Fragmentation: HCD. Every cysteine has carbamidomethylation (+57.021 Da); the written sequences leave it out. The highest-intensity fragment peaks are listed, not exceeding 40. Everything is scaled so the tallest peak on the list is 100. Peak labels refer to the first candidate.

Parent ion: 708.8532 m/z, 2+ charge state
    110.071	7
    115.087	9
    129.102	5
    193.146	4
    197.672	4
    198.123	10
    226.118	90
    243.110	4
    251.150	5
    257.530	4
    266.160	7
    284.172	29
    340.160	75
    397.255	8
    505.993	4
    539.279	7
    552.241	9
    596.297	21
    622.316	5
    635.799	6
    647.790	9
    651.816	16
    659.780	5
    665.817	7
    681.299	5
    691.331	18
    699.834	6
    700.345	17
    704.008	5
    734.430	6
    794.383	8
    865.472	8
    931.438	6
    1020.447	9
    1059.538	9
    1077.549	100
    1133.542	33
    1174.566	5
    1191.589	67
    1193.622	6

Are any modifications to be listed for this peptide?
No reportable modification.

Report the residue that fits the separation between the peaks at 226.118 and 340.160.
Spacing 114.042 -> asparagine (N), residue mass 114.043.

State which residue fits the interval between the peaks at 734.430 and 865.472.
It works out to 131.042, which fits methionine (M) (residue mass 131.040).

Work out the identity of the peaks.
Imm-H: 110.07
y(1)-H2O: 129.10
a(2): 198.12
b(2): 226.12
int QN: 243.11
int IH: 251.15
y(2)-H2O: 266.16
y(2): 284.17
b(3): 340.16
y(3): 397.26
y(9)²⁺: 539.28
b(5): 552.24
y(10)²⁺: 596.30
b(11)²⁺: 635.80
y(11)-NH3²⁺: 651.82
int PDMTHV: 681.30
precursor-NH3²⁺: 700.35
y(6): 734.43
y(7): 865.47
b(9): 1020.45
y(9)-H2O: 1059.54
y(9): 1077.55
b(10): 1133.54
y(10)-NH3: 1174.57
y(10): 1191.59

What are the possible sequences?
PQNPDMTHVIHK
ID confidence: 0.99